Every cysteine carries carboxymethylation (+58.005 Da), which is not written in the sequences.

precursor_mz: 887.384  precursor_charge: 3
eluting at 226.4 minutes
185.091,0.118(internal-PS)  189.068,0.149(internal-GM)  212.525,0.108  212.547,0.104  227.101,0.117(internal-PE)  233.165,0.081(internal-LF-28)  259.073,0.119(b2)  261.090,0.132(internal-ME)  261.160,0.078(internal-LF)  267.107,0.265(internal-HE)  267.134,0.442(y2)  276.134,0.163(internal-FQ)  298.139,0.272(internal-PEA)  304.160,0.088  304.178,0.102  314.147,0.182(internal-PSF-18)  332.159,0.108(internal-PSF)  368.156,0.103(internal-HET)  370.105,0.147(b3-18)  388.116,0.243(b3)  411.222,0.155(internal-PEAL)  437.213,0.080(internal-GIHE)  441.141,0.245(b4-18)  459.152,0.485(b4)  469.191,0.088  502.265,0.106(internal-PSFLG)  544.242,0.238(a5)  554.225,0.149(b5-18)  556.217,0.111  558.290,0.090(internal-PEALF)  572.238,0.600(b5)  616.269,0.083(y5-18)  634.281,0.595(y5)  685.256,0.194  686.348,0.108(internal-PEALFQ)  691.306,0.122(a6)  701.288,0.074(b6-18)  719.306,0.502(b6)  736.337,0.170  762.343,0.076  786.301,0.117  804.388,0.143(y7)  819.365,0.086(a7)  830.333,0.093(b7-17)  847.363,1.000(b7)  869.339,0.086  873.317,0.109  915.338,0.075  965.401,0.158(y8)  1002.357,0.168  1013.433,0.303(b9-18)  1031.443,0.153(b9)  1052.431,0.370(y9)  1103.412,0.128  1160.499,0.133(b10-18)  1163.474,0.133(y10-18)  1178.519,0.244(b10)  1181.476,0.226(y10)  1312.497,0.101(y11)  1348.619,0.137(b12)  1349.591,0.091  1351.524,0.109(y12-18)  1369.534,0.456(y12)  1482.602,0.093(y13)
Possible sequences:
- CPEALFQPSFLGMESCGIHETTF, probability 99%
Mods: only the fixed ones; Calculated monoisotopic mass: 2659.1281 Da; Intensity explained: 85%; Cleavages seen: 16 of 22; Specificity: one end was not made by the enzyme; Order taken from the database: C1-P2, P8-S9, G17-I18, H19-T21, T22-F23

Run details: Species in the dataset: Callithrix jacchus and Mus musculus. Sample details: health: normal; time: adult; extract: postsynaptic density fraction. Digest: trypsin. Recorded with HCD fragmentation (instrument: Q Exactive HF-X).